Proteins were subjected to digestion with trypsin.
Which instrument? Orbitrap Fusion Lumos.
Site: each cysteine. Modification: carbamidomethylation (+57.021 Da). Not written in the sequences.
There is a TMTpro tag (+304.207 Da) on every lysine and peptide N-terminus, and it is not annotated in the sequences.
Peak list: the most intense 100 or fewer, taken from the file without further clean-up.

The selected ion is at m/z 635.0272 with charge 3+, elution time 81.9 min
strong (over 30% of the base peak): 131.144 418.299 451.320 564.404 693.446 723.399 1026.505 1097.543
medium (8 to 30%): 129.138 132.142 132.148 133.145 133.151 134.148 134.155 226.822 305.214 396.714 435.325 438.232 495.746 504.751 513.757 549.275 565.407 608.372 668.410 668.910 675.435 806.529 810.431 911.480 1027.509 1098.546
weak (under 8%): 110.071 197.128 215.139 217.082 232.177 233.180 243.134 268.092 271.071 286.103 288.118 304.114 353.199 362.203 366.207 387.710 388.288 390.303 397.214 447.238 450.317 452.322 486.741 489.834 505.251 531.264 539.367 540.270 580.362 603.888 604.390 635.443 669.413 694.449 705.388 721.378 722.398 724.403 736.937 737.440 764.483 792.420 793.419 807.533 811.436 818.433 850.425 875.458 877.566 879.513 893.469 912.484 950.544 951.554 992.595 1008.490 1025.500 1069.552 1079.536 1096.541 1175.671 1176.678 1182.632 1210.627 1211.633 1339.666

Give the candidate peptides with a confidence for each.
* IW[Trp->Kynurenin]DSTDALELK, probability 90%

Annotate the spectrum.
| m/z | ion |
|---|---|
| 129.138 | tag reporter |
| 131.144 | tag reporter |
| 132.142 | tag reporter |
| 132.148 | tag reporter |
| 133.145 | tag reporter |
| 133.151 | tag reporter |
| 134.148 | tag reporter |
| 134.155 | tag reporter |
| 215.139 | internal LE-CO |
| 217.082 | internal TD |
| 243.134 | internal LE |
| 286.103 | internal DST-H2O |
| 288.118 | internal TDA |
| 304.114 | internal DST |
| 305.214 | intact tag |
| 390.303 | a1 |
| 418.299 | b1 |
| 451.320 | y1 |
| 452.322 | y1 M+1 |
| 564.404 | y2 |
| 565.407 | y2 M+1 |
| 608.372 | b2 |
| 675.435 | y3-H2O |
| 693.446 | y3 |
| 694.449 | y3 M+1 |
| 705.388 | b3-H2O |
| 723.399 | b3 |
| 724.403 | b3 M+1 |
| 792.420 | b4-H2O |
| 793.419 | b4-H2O M+1 |
| 806.529 | y4 |
| 807.533 | y4 M+1 |
| 810.431 | b4 |
| 811.436 | b4 M+1 |
| 877.566 | y5 |
| 893.469 | b5-H2O |
| 911.480 | b5 |
| 912.484 | b5 M+1 |
| 992.595 | y6 |
| 1008.490 | b6-H2O |
| 1026.505 | b6 |
| 1027.509 | b6 M+1 |
| 1069.552 | a7 |
| 1079.536 | b7-H2O |
| 1097.543 | b7 |
| 1098.546 | b7 M+1 |
| 1182.632 | a8 |
| 1210.627 | b8 |
| 1211.633 | b8 M+1 |
| 1339.666 | b9 |

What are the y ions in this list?
y1, y2, y3, y4, y5 and y6.

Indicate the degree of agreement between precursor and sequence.
Error +0.1 ppm vs. calculated m/z 635.0271.

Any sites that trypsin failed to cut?
No.

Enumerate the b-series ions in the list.
b1, b2, b3, b4, b5, b6, b7, b8 and b9.